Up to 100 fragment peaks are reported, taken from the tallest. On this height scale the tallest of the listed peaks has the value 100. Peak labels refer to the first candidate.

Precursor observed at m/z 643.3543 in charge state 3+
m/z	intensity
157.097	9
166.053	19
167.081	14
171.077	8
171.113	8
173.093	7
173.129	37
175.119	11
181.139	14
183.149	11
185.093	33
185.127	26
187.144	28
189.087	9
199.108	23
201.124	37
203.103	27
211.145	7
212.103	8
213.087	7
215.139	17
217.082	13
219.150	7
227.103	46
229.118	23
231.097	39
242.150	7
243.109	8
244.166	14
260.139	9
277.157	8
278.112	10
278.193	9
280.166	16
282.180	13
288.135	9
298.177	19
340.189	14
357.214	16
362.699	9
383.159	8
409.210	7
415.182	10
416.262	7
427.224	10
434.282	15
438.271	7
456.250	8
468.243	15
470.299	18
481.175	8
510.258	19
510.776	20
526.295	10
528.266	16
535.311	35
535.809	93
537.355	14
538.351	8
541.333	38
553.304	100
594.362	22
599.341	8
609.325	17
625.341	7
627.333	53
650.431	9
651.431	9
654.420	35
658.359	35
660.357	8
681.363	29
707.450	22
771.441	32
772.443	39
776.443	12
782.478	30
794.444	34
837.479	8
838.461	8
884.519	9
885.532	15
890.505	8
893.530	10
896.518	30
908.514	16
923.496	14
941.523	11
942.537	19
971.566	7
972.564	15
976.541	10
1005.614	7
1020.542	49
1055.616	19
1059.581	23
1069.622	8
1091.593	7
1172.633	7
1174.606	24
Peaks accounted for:
mz,ion
171.11,a2
181.14,y1
199.11,b2
277.16,y5^2+
282.18,internal-PIA
340.19,internal-PEL
415.18,b4
456.25,y4
468.24,internal-PELQ
510.26,b5-18
510.78,y9^2+
528.27,b5
553.30,y5
599.34,a6
609.33,b6-18
627.33,b6
681.36,y6
776.44,y7-18
794.44,y7
837.48,b8
890.51,b9-18
908.51,b9
923.50,y8
1020.54,y9
1091.59,y10
What it could be: {"TPESIVPIAPELQPSTSR(+6)": "secure, 99%"}
Modified residues: a heavy SILAC label on R18
Chemical formula: C78[13C]6H140N22O29
Mass error: +2.7 ppm
Cleavages seen: 12 of 17
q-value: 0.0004
Taxon: Homo sapiens
Precursor neutral mass: 1927.041 Da

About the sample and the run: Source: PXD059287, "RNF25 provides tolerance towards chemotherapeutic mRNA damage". The sample derives from Homo sapiens. The study asks how cells tolerate RNA damage caused by the chemotherapeutic nucleoside analogue azacytidine, and identifies RNF25 as a resistance factor and GCN1/GCN2 as mediators of the integrated stress response. Triple-SILAC-labelled HAP1 cells of different genotypes (control AAVS, RNF25, GCN1 or GCN2 knockout) were treated with cytidine or azacytidine for 4 hours. Labels were pooled, and ubiquitylome (diGly) and phosphoproteome enrichments were analysed. The sample: strain: HAP1; material: cells; dose: 5 µM; time: 4 hours; extract: diGly (ubiquitin remnant) peptide enrichment. The peptides come from proteins digested with trypsin. The instrument was Q Exactive Plus, and the fragmentation method was HCD.